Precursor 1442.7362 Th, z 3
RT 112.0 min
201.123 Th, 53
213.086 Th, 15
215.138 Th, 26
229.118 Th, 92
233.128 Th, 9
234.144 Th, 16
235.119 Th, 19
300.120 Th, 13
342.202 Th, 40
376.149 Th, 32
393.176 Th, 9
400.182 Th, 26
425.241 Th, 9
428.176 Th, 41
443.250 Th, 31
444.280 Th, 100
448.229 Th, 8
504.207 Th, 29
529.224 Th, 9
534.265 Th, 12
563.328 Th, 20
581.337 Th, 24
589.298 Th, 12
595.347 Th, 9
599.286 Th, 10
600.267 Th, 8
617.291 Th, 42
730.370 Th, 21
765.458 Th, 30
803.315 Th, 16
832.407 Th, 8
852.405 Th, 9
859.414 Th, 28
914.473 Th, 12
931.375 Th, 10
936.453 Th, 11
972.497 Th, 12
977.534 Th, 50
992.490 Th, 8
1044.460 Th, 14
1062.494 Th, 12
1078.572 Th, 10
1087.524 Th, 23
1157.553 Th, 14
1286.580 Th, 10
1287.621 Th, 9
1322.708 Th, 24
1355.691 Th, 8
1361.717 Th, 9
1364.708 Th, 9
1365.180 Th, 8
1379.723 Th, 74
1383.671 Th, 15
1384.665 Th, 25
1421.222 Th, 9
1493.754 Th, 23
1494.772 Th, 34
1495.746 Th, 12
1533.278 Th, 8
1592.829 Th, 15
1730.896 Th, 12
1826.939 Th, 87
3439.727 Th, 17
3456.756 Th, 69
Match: DLLTPDSGAPYDQLIEIDLSTLEPHVNGPFTPDLAHPISK
Match probability: 90%
Lower-ranked matches: nothing close
PTMs: none
Monoisotopic mass: 4325.1743 Da
Precursor error: +2.9 ppm
Matched intensity: 72%
Cleavages seen: 15 of 39
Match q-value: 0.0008
Precursor neutral mass: 4325.187 Da
Identified fragments: 201.12 = a2, 213.09 = int. PD, 215.14 = int. LT, 229.12 = b2, 234.14 = y2, 235.12 = int. PH, 300.12 = int. PDS, 342.20 = b3, 376.15 = int. PYD, 425.24 = b4-H2O, 428.18 = int. PDSGA, 443.25 = b4, 444.28 = y4, 448.23 = int. PHVN, 504.21 = int. PYDQ, 534.27 = int. PDLAH, 563.33 = y5-H2O, 581.34 = y5, 617.29 = int. PYDQL, 730.37 = int. PYDQLI, 765.46 = y7, 852.41 = b9-H2O, 977.53 = y9, 1078.57 = y10, 1322.71 = y12, 1355.69 = y25-NH3²⁺, 1361.72 = y13-H2O, 1379.72 = y13, 1493.75 = y14, 1592.83 = y15, 1826.94 = y17, 3439.73 = y31-NH3, 3456.76 = y31

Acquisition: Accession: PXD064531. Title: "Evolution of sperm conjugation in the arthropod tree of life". Conditions of this sample: organism: Cuerna striata; material: spermatostyles (pooled from several males); extract: SDS-PAGE gel slice, in-gel tryptic digest; fraction: gel slice 2. Proteolytic enzyme: trypsin. Instrument for these spectra: Orbitrap Fusion Lumos.